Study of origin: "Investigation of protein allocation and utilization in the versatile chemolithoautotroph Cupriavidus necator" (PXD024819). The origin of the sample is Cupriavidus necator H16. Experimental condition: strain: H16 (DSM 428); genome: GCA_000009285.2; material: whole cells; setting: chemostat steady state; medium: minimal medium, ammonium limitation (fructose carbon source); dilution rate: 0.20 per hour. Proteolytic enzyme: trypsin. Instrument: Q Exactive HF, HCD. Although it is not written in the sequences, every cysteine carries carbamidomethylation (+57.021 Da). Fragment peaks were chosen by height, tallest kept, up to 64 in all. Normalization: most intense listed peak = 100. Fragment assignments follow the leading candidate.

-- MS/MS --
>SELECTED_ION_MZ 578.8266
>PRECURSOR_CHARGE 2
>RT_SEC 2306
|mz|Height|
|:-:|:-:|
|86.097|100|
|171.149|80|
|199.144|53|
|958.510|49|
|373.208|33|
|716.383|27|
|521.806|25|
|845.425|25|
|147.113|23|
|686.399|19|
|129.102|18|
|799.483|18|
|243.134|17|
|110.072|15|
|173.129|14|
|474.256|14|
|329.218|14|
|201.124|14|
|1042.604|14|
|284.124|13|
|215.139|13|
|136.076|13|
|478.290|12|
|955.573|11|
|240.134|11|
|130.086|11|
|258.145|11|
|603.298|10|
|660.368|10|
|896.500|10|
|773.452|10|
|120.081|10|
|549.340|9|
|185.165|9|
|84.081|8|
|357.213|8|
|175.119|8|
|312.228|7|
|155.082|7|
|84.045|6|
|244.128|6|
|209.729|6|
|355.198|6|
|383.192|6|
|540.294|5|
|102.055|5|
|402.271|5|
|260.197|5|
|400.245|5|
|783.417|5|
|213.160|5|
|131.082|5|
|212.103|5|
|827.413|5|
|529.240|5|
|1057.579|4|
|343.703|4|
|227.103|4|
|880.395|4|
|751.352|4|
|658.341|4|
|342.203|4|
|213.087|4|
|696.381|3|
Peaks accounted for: 147.113 y1+ +K; 373.208 y3+ +PE; 474.256 y4+ +T; 603.298 y5+ +E; 716.383 y6+ +L; 845.425 y7+ +E; 958.510 y8+ +L; 1057.579 y9+ +V; 199.144 b2+ +VV; 312.228 b3+ +L; 129.102 y1-H2O+; 130.086 y1-NH3+; 258.145 y2-H2O+; 355.198 y3-H2O+; 827.413 y7-H2O+; 171.149 a2+; 185.165 int. VL-CO; 213.160 int. VL; 215.139 int. LE-CO; 227.103 int. PE; 243.134 int. LE; 342.203 int. VLE; 84.045 E-H2O immonium; 84.081 K-NH3 immonium; 86.097 L/I immonium; 102.055 E immonium
First choice: VVLELETPEK
Assignment confidence: 99%
PTMs: none
Matched intensity: 61%
Bonds covered: 8 of 9
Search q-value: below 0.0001
From protein: DUF2846 domain-containing protein (H16_A3383, Q0K6B9)
Position in protein: 123-132
Protein's organism: Cupriavidus necator
Precursor neutral mass: 1155.639 Da
Order not fixed by the main ion series: P8-E9
Probable co-eluting peptide: ISGVIHFAALK, charge 2, m/z 578.35; its peaks: 201.124 b2+; 260.197 y2+; 357.213 b4+; 402.271 y4+; 549.340 y5+; 686.399 y6+; 799.483 y7+; 896.500 b9+; 955.573 y9+; 1042.604 y10+